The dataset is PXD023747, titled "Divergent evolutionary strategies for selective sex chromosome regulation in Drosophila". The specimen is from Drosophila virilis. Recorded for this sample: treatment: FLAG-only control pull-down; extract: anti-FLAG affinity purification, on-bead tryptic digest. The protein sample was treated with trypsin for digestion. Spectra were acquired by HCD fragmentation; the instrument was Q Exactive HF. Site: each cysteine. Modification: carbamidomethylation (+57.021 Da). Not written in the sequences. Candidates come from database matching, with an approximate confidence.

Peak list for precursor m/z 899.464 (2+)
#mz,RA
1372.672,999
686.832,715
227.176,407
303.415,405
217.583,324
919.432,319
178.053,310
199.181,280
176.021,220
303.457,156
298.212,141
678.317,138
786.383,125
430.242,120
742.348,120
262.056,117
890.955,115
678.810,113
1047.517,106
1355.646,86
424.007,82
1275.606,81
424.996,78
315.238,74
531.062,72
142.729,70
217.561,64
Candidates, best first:
#1 LLAQPNNKSNNSSPGTR	90%
Mods: none | Molecular formula: C73H124N26O27 | Calculated mass: 1796.9129 Da | Explained intensity: 64% | Bond coverage: 7 of 16 | From protein: DNA helicase (Dvir\GJ10883, B4M466) | Organism: Drosophila virilis | Observed mass: 1796.913 Da | Stretches of unproven order: S9-S13, P14-R17
Labelled peaks:
199.181 → a2
227.176 → b2
298.212 → b3
430.242 → y4
678.317 → y13-NH3^2+
686.832 → y13^2+
742.348 → y14-NH3^2+
786.383 → y15^2+
890.955 → parent-NH3^2+
919.432 → y9
1047.517 → y10
1275.606 → y12
1355.646 → y13-NH3
1372.672 → y13